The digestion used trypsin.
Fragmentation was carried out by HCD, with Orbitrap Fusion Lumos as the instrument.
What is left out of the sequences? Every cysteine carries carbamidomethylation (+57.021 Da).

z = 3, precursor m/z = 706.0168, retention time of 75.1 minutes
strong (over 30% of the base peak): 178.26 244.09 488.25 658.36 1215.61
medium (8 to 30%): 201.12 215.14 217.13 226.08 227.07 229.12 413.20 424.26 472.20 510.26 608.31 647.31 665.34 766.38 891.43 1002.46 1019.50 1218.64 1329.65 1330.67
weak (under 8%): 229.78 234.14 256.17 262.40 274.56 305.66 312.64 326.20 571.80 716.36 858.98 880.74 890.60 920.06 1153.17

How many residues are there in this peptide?
18 amino acid residues.

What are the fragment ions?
{"234.14": "y2+", "510.26": "y4+", "647.31": "y5+", "891.43": "y7+", "1019.50": "y8+", "1215.61": "y10+", "608.31": "y10++", "1329.65": "y11+", "665.34": "y11++", "766.38": "y13++", "244.09": "b2+", "472.20": "b4+", "1002.46": "y8-NH3+", "226.08": "b2-H2O+", "227.07": "b2-NH3+", "201.12": "int ID-CO", "215.14": "int IT", "229.12": "int ID"}

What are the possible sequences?
DQIDITTNPVQMLHEFSK
Estimated confidence: very strong

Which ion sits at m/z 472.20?
You are looking at b4+ at m/z 472.20, which corresponds to the first 4 residues (DQID), charge 1+.

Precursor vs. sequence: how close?
With a calculated m/z of 706.0175, the error comes to -1.0 ppm.